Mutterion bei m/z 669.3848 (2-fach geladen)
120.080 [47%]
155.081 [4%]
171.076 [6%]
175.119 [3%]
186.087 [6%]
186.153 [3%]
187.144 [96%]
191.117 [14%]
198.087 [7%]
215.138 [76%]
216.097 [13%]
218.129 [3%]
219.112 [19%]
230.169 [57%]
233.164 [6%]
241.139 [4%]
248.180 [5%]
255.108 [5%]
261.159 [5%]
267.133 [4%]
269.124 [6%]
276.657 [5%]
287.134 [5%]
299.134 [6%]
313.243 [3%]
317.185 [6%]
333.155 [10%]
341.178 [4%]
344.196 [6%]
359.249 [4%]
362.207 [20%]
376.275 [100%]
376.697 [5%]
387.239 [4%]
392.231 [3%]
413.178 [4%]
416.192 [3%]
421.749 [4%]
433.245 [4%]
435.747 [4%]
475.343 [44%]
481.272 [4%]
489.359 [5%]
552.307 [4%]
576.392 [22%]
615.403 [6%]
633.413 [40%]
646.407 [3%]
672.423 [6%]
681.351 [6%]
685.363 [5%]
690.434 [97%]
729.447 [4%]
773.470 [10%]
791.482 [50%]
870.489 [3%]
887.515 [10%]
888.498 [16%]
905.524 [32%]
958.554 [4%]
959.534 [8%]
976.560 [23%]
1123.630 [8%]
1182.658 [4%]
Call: TLFANTGGTVK[TMT6plex] (99%)
Calculated monoisotopic mass: 1336.7554 Da
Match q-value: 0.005
Source protein: Polypyrimidine tract-binding protein 2 (Ptbp2, Q91Z31)
Species: Mus musculus
Precursor neutral mass: 1336.755 Da
Labelled peaks:
  120.080 imm. F
  186.087 internal AN
  187.144 a2+
  191.117 internal FA-CO
  198.087 internal NT-H2O
  215.138 b2+
  216.097 internal NT
  219.112 internal FA
  230.169 whole tag
  233.164 internal LF-CO
  261.159 internal LF
  269.124 internal ANT-H2O
  287.134 internal ANT
  333.155 internal FAN
  344.196 b3-H2O+
  359.249 y1-NH3+
  362.207 b3+
  376.275 y1+
  387.239 y6-H2O++
  433.245 b4+
  475.343 y2+
  576.392 y3+
  615.403 y4-H2O+
  633.413 y4+
  672.423 y5-H2O+
  690.434 y5+
  773.470 y6-H2O+
  791.482 y6+
  887.515 y7-H2O+
  888.498 y7-NH3+
  905.524 y7+
  958.554 y8-H2O+
  959.534 y8-NH3+
  976.560 y8+
  1123.630 y9+

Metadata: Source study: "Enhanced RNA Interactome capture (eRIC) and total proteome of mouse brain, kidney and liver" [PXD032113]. Species of origin: Mus musculus. Sample details: strain: C57BL/6J; genotype: wild type. Proteins were proteolysed with trypsin. Acquisition instrument: Orbitrap Fusion Lumos.